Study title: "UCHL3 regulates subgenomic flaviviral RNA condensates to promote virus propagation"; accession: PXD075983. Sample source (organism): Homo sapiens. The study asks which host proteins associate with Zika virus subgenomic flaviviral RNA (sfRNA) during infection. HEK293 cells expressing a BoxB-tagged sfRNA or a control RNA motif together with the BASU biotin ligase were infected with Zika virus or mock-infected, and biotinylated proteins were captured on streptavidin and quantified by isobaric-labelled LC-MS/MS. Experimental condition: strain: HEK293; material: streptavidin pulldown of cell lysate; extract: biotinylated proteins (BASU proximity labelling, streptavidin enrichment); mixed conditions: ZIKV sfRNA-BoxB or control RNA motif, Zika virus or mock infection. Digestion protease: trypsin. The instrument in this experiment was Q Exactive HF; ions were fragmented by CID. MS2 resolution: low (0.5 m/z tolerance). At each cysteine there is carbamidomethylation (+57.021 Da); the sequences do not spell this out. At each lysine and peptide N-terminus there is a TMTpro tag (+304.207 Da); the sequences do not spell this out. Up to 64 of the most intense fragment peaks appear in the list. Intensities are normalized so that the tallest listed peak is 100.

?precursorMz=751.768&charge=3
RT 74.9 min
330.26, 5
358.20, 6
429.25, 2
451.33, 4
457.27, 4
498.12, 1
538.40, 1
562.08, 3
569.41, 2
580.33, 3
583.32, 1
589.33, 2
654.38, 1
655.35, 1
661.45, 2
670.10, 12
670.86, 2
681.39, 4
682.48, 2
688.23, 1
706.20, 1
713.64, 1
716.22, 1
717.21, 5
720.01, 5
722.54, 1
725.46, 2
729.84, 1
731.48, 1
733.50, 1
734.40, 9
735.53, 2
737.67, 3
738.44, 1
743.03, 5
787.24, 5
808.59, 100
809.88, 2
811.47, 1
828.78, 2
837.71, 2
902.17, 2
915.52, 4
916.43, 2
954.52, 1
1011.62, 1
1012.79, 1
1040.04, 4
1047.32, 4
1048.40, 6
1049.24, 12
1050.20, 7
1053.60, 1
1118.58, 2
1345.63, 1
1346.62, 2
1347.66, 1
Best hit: KSGLQTDYATEK
Match confidence: 99%
Molecular formula: C81[13C]21H168N18[15N]6O31
Theoretical neutral mass: 2252.2834 Da
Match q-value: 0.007
Protein match: Proliferation marker protein Ki-67 (MKI67, P46013)
Position in protein: 263-274
Species: Homo sapiens
Stretches of unproven order: S2-Q5, T6-D7, Y8-A9
Fragment matches:
y1 +K 451.33
y2 +E 580.33
y3 +T 681.39
y5 +YA 915.52
b1 +K 737.67
b5++ 562.08
b7++ +TD 670.10
b9++ +YA 787.24
b11++ +TE 902.17
y4-H2O 734.40
y3 13C 682.48
y4-H2O 13C 735.53
y5 13C 916.43